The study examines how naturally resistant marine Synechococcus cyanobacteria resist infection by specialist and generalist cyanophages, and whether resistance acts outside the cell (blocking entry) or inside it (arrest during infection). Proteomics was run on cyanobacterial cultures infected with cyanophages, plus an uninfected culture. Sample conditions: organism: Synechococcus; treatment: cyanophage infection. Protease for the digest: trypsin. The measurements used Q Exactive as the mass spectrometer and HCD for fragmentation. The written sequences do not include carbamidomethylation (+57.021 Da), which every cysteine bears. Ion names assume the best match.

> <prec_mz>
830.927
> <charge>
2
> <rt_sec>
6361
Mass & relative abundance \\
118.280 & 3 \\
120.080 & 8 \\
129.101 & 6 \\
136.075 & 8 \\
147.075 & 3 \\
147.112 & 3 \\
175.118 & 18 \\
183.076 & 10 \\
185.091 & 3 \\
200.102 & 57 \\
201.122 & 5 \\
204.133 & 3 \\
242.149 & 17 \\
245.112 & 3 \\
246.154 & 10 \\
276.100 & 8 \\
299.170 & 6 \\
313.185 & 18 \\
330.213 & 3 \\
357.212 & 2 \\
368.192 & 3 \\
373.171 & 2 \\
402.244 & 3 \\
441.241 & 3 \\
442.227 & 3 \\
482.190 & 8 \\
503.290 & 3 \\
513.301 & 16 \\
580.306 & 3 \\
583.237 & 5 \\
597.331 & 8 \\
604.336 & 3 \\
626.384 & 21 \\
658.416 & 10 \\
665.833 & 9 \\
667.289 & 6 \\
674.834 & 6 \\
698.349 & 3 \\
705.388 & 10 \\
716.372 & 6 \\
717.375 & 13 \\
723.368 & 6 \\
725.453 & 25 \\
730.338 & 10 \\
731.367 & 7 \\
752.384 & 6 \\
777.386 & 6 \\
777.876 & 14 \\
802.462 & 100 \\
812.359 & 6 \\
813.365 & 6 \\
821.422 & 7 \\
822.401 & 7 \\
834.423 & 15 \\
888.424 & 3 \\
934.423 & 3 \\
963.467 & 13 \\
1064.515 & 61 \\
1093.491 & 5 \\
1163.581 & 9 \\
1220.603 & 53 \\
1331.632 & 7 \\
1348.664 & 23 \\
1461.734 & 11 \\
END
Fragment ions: 175.118 -> y1, 183.076 -> b2-NH3, 200.102 -> b2, 201.122 -> int VT, 242.149 -> int QI, 246.154 -> y2, 299.170 -> int IQG, 313.185 -> b3, 402.244 -> y4, 441.241 -> b4, 503.290 -> y5, 580.306 -> b6-NH3, 597.331 -> b6, 604.336 -> y6, 665.833 -> y13-H2O++, 674.834 -> y13++, 705.388 -> y7, 834.423 -> y8, 963.467 -> y9, 1064.515 -> y10, 1163.581 -> y11, 1220.603 -> y12, 1331.632 -> y13-NH3, 1348.664 -> y13, 1461.734 -> y14
Interpretation: AQIQGVTEETTTGVAR, probability 0.99
Modifications: none
Elemental formula: C68H117N21O27
Monoisotopic mass: 1659.8428 Da
Explained intensity: 51%
Precursor neutral mass: 1659.839 Da
Residues the ladder does not order: A1-Q2, G13-V14